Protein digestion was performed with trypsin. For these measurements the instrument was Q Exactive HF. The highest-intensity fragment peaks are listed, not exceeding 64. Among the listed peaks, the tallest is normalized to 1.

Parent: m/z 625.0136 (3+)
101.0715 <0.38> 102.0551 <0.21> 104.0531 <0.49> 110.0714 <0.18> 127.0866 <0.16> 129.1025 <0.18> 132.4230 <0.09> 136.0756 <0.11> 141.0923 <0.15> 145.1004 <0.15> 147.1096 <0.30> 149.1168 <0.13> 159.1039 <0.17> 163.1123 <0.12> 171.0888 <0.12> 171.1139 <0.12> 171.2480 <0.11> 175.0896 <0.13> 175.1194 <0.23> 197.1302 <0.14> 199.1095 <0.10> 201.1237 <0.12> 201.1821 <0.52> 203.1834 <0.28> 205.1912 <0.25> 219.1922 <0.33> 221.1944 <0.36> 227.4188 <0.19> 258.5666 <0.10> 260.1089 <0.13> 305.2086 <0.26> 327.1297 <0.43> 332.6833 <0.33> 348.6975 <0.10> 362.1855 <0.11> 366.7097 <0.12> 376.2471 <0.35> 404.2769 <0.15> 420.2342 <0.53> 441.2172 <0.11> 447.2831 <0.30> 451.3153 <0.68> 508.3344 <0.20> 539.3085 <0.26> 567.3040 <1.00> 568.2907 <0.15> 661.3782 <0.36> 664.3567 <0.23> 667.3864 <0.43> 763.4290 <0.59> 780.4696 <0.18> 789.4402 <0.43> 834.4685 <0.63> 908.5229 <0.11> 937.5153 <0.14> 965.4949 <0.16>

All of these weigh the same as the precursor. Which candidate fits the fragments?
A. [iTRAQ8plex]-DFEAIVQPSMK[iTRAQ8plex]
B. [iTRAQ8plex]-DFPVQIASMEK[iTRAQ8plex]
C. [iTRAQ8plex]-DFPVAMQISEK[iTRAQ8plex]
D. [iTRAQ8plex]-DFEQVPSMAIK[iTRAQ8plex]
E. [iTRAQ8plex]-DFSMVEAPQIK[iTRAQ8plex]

Selected: C, [iTRAQ8plex]-DFPVAMQISEK[iTRAQ8plex]. How many b and y ions does each candidate match? 3 for A, 5 for B, 10 for C, 3 for D and 3 for E.

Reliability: confident
Explained peaks:
101.0715 → immonium Q
102.0551 → immonium E
104.0531 → immonium M
305.2086 → intact tag
420.2342 → b1
451.3153 → y1
539.3085 → a2
567.3040 → b2
664.3567 → b3
667.3864 → y3
763.4290 → b4
780.4696 → y4
834.4685 → b5
908.5229 → y5
965.4949 → b6